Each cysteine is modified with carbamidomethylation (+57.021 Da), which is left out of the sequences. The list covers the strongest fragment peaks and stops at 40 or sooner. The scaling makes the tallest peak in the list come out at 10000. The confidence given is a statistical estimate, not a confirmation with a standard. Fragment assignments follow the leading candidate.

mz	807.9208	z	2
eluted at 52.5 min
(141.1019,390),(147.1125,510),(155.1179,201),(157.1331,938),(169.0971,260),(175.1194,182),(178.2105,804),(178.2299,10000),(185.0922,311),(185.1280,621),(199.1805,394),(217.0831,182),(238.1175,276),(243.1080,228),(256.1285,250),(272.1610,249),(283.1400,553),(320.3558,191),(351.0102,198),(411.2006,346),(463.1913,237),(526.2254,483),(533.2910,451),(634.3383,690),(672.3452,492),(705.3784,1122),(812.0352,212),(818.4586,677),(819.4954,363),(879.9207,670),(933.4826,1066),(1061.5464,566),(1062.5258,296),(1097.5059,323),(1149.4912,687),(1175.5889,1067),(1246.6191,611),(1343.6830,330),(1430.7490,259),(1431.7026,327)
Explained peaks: y(7)+ 705.3784, y(11)+ 1175.5889, y(9)+ 933.4826, a(2)+ 157.1331, y(6)+ 634.3383, y(8)+ 818.4586, b(2)+ 185.1280, y(12)+ 1246.6191, y(10)+ 1061.5464, internal-PAN 283.1400, y(1)+ 147.1125, y(13)++ 672.3452, internal-PANQD 526.2254, y(5)+ 533.2910, internal-PANQ 411.2006, y(13)+ 1343.6830, internal-SPA-H2O 238.1175, internal-SPA 256.1285, b(3)+ 272.1610
Peptide candidates:
- AISPANQDIATSDAIK - fair
- AISPANQDLATSDAIK - speculative
Observed mass: 1613.827 Da

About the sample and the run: This one is from Arabidopsis thaliana. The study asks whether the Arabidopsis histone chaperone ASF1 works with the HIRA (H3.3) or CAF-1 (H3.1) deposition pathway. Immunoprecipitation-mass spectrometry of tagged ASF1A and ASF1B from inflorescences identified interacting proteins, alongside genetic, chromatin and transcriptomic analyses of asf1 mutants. The sample: strain: Col-0; method: IP-MS, 140 min gradient, Orbitrap. Proteins were proteolysed with trypsin. Note that fragmentation was by HCD.